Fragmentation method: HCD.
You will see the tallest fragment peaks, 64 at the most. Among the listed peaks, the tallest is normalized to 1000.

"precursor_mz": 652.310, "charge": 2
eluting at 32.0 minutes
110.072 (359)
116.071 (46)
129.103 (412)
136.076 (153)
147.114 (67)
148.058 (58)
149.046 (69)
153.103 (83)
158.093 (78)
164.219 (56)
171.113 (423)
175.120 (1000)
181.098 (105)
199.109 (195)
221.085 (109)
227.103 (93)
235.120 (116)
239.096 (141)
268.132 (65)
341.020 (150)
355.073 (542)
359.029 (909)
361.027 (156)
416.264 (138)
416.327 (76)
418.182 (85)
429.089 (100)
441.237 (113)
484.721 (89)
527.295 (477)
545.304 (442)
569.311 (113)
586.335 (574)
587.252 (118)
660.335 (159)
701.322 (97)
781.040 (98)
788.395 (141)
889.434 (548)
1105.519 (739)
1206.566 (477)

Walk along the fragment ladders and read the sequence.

Neutral mass 1302.605 Da (precursor m/z 652.310, 2+).

y fragments, read from the C-terminus, starting with one water and one proton (19.018):
y1 175.120: +156.102 = R
y3 416.264: +241.144 = maybe L/I + Q; order not shown
y4 545.304: +129.040 = E
y5 660.335: +115.031 = D
y6 788.395: +128.060 = Q
y7 889.434: +101.039 = T
y9 1105.519: +216.085 = maybe D + T, or E + S; order not shown
y10 1206.566: +101.047 = T
Going from the last y ion to the whole peptide (MH+): 97.05 = P

Combined: PT[216.085 Da]TQDE[241.144 Da]R. These steps give only the mass of each gap.

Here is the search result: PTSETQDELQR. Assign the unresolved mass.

Gap 216.085 -> SE (216.075)
Gap 241.144 -> LQ (241.143)
Total: 1302.605 Da calculated, 1302.605 Da from the precursor.

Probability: 0.99
Peak identities: y1-NH3 = 158.093; a2 = 171.113; y1 = 175.120; b2-H2O = 181.098; b2 = 199.109; b3-H2O = 268.132; y3 = 416.264; y4-H2O = 527.295; y4 = 545.304; y5 = 660.335; y6 = 788.395; y7 = 889.434; y9 = 1105.519; y10 = 1206.566